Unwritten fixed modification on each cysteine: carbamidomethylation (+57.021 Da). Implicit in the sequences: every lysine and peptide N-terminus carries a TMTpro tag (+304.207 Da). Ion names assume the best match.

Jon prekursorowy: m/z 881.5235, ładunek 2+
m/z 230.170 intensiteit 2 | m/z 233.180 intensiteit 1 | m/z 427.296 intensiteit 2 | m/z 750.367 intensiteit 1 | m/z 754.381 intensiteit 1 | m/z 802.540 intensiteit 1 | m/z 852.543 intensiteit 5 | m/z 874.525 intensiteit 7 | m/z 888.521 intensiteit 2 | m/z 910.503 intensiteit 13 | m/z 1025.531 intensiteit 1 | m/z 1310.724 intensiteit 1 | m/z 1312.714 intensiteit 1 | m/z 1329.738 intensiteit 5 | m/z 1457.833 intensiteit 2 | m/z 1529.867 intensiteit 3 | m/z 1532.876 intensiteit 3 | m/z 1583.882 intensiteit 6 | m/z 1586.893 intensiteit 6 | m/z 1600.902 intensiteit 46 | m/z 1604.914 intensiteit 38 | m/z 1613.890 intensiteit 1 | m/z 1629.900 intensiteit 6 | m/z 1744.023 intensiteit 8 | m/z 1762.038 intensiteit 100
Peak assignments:
888.521,y5+
1025.531,y6+
874.525,b2+
1762.038,prec+
Possible sequences:
#1 KDHSVNK with a sodium ion in place of a proton (+21.982 Da); the site is not settled, probability 0.40

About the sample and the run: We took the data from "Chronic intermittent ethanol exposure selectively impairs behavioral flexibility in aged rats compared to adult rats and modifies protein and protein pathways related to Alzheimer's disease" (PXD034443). Organism(s): Rattus norvegicus. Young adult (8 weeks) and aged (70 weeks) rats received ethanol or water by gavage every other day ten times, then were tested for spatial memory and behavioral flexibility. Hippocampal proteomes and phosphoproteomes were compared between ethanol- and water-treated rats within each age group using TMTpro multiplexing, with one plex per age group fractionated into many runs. Sample conditions: material: hippocampus; time: aged (70 weeks old at start); tmt mix: ethanol gavage and water gavage rats; fraction: 10. The protein sample was treated with trypsin for digestion. The instrument used was Q Exactive HF.